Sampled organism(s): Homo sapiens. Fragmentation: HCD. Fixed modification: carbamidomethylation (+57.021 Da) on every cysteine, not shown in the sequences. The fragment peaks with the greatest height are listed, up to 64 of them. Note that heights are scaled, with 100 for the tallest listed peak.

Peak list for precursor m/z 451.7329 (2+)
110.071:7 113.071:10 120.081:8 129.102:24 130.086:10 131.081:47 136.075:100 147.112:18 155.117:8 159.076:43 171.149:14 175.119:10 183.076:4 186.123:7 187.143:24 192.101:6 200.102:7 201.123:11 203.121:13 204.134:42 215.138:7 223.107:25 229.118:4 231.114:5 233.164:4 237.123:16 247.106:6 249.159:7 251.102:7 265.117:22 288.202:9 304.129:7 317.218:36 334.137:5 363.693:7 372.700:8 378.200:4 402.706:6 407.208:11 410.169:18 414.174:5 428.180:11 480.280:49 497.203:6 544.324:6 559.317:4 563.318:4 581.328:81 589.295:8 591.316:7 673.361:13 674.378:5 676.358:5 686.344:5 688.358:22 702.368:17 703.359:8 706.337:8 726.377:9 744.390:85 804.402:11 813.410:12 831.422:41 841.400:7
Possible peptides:
1. ASYTYLGK (confidence 99%)
Modifications: none
Molecular formula: C42H63N9O13
Error: -3.6 ppm
Protein's organism: Homo sapiens
Observed mass: 901.451 Da
Peak annotations:
y1-H2O: 129.102
y1-NH3: 130.086
a2: 131.081
imm Y: 136.075
y1: 147.112
b2: 159.076
y2-H2O: 186.123
y2: 204.134
int(SY-CO): 223.107
int(YT-CO): 237.123
int(YT-H2O): 247.106
int(SY): 251.102
int(YT): 265.117
b3-H2O: 304.129
y3: 317.218
y6-H2O(2+): 363.693
y6(2+): 372.700
int(TYL): 378.200
y7-H2O(2+): 407.208
int(YTY-H2O): 410.169
int(YTY): 428.180
y4: 480.280
y5-H2O: 563.318
y5: 581.328
y6-H2O: 726.377
y6: 744.390
y7-H2O: 813.410
y7: 831.422